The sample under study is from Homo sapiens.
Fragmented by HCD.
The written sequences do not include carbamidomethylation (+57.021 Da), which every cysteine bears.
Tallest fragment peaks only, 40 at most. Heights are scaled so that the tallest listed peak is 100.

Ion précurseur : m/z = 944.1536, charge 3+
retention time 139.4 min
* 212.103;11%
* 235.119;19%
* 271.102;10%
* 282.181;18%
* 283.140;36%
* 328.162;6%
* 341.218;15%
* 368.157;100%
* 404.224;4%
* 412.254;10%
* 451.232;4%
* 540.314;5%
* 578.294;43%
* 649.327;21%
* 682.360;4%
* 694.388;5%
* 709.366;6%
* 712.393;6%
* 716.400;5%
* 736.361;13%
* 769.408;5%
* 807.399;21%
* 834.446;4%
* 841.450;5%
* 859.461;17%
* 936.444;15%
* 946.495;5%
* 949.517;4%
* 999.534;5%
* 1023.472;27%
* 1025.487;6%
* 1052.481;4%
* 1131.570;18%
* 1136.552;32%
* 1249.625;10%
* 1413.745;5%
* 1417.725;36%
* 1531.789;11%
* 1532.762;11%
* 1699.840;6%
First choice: VIQAQTAFSANPANPAILSEASAPIPHD
Probability correct: 0.99
Other contenders: none in contention
Mods: none
Elemental formula: C125H196N34O41
Monoisotopic mass: 2829.4297 Da
Share of listed intensity explained: 90%
Source protein: Syntenin-1 (SDCBP, O00560)
Position in protein: 15-42
Organism: Homo sapiens
Interpreted peaks:
212.103 → int NP
235.119 → int PH
271.102 → y2
282.181 → int PAI
283.140 → int ANP
328.162 → int QAQ
341.218 → b3
368.157 → y3
412.254 → b4
540.314 → b5
578.294 → y5
649.327 → y6
694.388 → b7-H2O
709.366 → y14++
712.393 → b7
736.361 → y7
807.399 → y8
841.450 → b8-H2O
859.461 → b8
936.444 → y9
946.495 → b9
999.534 → b10-H2O
1023.472 → y10
1131.570 → b11
1136.552 → y11
1249.625 → y12
1417.725 → y14
1531.789 → y15
1699.840 → y17